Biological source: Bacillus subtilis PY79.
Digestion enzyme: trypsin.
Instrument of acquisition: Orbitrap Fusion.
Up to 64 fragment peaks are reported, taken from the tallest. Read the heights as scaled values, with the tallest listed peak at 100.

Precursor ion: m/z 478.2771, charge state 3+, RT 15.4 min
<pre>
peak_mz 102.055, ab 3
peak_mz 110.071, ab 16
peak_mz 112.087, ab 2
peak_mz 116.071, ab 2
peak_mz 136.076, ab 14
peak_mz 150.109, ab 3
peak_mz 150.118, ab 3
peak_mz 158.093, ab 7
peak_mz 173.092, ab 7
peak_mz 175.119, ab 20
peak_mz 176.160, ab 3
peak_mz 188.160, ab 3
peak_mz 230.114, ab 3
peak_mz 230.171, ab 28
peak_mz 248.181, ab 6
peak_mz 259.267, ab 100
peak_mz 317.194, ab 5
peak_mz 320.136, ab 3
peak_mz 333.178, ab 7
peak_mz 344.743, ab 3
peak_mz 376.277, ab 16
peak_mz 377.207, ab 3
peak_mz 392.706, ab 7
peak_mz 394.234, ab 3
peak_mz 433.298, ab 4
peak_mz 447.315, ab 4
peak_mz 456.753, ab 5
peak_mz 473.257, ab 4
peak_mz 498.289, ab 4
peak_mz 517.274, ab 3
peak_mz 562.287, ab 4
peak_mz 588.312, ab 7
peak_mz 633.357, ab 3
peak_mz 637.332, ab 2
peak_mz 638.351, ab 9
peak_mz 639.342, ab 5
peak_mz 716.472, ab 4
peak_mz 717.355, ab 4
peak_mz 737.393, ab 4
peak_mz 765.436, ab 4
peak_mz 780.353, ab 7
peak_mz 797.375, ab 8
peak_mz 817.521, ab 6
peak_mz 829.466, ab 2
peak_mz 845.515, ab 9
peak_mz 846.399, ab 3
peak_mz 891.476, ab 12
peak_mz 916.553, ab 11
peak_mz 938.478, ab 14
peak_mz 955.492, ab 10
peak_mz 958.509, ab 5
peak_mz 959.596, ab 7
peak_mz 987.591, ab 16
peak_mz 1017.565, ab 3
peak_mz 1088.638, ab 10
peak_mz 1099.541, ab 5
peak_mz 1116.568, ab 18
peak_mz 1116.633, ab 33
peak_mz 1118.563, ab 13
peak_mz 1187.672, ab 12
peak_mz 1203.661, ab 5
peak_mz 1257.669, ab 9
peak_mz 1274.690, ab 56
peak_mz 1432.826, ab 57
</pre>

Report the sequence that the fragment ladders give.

The precursor appears at m/z 478.2771 with charge 3+; its neutral mass is 1431.809 Da.

y ladder, starting at 19.018 for water plus a proton, read from the C-terminus:
y1 175.119: +156.101 = R
y3 317.194: +142.075 = a mass that would fit A + A
y5 517.274: +200.080 = a mass that would fit A + E
y6 588.312: +71.038 = A
y7 717.355: +129.043 = E
y8 846.399: +129.044 = E
Beyond the last y ion, up to the whole peptide (MH+): 586.42 = K(+229.16) with the terminal +229.16

For the b series, read from the N-terminus and start from a proton (1.007):
b2 716.472: +715.465 = a mass that would fit E + K(+229.16), after taking off the terminal +229.16
b3 845.515: +129.043 = E
b4 916.553: +71.038 = A
b5 987.591: +71.038 = A
b6 1116.633: +129.042 = E
b7 1187.672: +71.039 = A
What is left from the last b ion to MH+ less water: 227.13 = a mass that would fit A + R, or L/I + N, or Q + V

b 1187.672 plus y 175.119 differs from the neutral mass plus two protons by 71.03 = A

The peptide that matches is [+229.1629]-K[+229.1629]EEAAEAAR, with a calculated mass of 1431.809 Da.

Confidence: 0.99
Fragment matches: 1432.826 -> precursor, 1116.633 -> b6, 230.171 -> intact tag, 175.119 -> y1, 987.591 -> b5, 1187.672 -> b7, 916.553 -> b4, 1088.638 -> a6, 845.515 -> b3, 959.596 -> a5, 588.312 -> y6, 158.093 -> y1-NH3, 817.521 -> a3, 317.194 -> y3, 717.355 -> y7, 716.472 -> b2, 846.399 -> y8, 102.055 -> E immonium, 517.274 -> y5, 112.087 -> R-NH3 immonium